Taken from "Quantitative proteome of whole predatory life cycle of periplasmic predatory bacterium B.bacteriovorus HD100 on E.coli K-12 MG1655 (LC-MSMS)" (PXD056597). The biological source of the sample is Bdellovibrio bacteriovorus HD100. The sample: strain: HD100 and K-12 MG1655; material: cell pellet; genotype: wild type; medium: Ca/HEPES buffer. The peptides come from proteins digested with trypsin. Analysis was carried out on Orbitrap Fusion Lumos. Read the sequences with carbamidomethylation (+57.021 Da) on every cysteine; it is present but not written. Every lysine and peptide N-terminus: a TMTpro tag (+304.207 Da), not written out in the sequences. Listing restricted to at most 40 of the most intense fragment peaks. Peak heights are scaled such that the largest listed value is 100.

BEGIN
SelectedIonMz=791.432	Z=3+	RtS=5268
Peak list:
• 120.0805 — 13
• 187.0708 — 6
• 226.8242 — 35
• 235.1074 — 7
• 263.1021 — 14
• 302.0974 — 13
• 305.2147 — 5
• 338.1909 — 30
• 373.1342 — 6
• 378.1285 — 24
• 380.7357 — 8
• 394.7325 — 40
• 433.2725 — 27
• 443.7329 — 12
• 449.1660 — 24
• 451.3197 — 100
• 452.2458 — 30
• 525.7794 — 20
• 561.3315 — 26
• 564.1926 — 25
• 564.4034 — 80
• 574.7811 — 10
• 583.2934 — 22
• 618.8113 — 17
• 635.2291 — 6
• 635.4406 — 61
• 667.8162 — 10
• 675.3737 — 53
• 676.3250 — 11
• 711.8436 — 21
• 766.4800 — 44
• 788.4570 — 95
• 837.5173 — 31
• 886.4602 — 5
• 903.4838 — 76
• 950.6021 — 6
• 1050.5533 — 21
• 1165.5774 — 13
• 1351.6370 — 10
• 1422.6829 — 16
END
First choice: QQNIDFDADALAMALK (99%)
Modified residues: only the fixed ones
Elemental formula: C92[13C]14H172N22[15N]4O32S
Backbone bonds with an ion: 14 of 15
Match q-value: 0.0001
Protein: Peptidyl-prolyl cis-trans isomerase (fkpA, Q6MK44)
Residues: 47-62
Residues whose order the peaks leave open: A8-D9
What each peak is: {"451.3197": "y1", "788.4570": "b4", "564.4034": "y2", "903.4838": "b5", "635.4406": "y3", "675.3737": "b3", "766.4800": "y4", "837.5173": "y5", "433.2725": "b1", "561.3315": "b2", "449.1660": "internal-DFDA", "378.1285": "internal-DFD", "1050.5533": "b6", "1422.6829": "b10", "263.1021": "internal-DF", "1165.5774": "b7", "120.0805": "immonium F", "302.0974": "internal-DAD", "1351.6370": "b9", "235.1074": "internal-DF-CO", "187.0708": "internal-DA", "373.1342": "internal-DADA", "950.6021": "y6", "886.4602": "b5-NH3", "305.2147": "tag ion"}